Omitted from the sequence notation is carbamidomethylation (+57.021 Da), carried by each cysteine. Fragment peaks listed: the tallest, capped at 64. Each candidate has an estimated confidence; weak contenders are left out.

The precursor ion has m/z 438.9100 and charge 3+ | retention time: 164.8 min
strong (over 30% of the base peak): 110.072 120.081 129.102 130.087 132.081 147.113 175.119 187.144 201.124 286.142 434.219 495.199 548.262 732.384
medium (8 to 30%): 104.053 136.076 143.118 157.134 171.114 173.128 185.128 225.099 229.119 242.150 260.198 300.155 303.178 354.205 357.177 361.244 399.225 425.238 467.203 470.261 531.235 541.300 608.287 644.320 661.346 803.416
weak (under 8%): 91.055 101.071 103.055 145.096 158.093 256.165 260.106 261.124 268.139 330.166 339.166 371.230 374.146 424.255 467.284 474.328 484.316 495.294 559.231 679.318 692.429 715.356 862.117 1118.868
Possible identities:
1. IGLDLAALNMQR (0.99)
Modifications: none | Monoisotopic mass: 1313.7126 Da | Error: -3.3 ppm | Cleavages seen: 9 of 11 | Residues the ladder does not order: I1-G2, L3-D4
Fragment annotation: [(101.071, "Q immonium"), (104.053, "M immonium"), (143.118, "a_2"), (158.093, "y_1-NH3"), (171.114, "b_2"), (175.119, "y_1"), (256.165, "internal-LAA"), (286.142, "internal-GLD"), (300.155, "internal-DLA"), (303.178, "y_2"), (371.230, "a_4"), (399.225, "b_4"), (434.219, "y_3"), (531.235, "y_4-NH3"), (548.262, "y_4"), (644.320, "y_5-NH3"), (661.346, "y_5"), (715.356, "y_6-NH3"), (732.384, "y_6"), (803.416, "y_7")]

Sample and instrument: Organism: Homo sapiens. Conditions of this sample: material: colon mucosa biopsy (sigmoid); clinical group: ulcerative colitis (non-inflamed tissue); method: nanoLC C18, Q Exactive Plus, positive DDA, label-free. The peptides result from digestion with trypsin. Ions fragmented via HCD.